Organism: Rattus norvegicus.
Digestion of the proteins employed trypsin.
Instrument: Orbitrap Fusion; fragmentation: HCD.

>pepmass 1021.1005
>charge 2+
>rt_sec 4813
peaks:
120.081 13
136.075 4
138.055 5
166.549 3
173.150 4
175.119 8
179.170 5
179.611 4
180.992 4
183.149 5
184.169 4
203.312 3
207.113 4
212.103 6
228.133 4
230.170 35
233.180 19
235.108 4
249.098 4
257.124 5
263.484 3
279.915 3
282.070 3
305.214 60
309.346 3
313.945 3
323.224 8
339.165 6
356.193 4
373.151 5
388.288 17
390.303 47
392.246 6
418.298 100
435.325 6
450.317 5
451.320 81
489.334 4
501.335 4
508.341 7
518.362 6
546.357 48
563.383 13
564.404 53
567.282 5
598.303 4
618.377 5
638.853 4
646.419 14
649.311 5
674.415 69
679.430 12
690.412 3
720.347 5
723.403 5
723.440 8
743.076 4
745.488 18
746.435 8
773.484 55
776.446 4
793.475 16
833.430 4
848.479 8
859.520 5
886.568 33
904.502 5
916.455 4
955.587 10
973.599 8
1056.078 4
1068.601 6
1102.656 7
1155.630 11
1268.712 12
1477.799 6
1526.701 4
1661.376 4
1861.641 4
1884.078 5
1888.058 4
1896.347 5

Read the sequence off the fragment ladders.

The precursor at m/z 1021.1005, charge 2+, has a neutral mass of 2040.186 Da.

Start at 19.018 (water plus a proton) and follow the y series from the C-terminus:
y1 451.320: +432.302 = K(+304.21)
y2 564.404: +113.084 = L/I
y3 679.430: +115.026 = D
y4 793.475: +114.045 = N
y6 1068.601: +275.126 = a gap (could be F + Q, in either order)
y7 1155.630: +87.029 = S
y8 1268.712: +113.082 = L/I
MH+ - last y ion: 772.48 = a gap of unknown composition

For the b series, read from the N-terminus and start from a proton (1.007):
b1 418.298: +417.291 = L/I with the terminal +304.21
b2 546.357: +128.059 = Q
b3 674.415: +128.058 = Q
b4 773.484: +99.069 = V
b5 886.568: +113.084 = L/I
b6 973.599: +87.031 = S
b(n) 1477.799: +504.200 = a gap of unknown composition
Beyond the last b ion, up to the whole peptide (MH+, less water): 545.38 = a gap (could be K(+304.21) + L/I, in either order)

Sequence with mass gaps: [TMTpro]-LQQVLS(275.126 Da)NDLK[TMTpro]. L = Leu or Ile.

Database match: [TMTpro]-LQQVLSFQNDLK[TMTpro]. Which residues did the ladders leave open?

- FQ: calculated 275.127, observed 275.126
The peptide's calculated mass is 2040.186 Da.

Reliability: very high, 99%
Identified fragments: immonium F at 120.081; SF-CO internal at 207.113; QV internal at 228.133; SF internal at 235.108; QQ internal at 257.124; whole tag at 305.214; QQV internal at 356.193; a1 at 390.303; b1 at 418.298; y1 at 451.320; a2 at 518.362; b2 at 546.357; y2 at 564.404; a3 at 646.419; b3 at 674.415; y3 at 679.430; a4 at 745.488; b4 at 773.484; y4-NH3 at 776.446; y4 at 793.475; b5 at 886.568; y5-NH3 at 904.502; b6-H2O at 955.587; b6 at 973.599; y6 at 1068.601; b7-H2O at 1102.656; y7 at 1155.630; y8 at 1268.712; b10 at 1477.799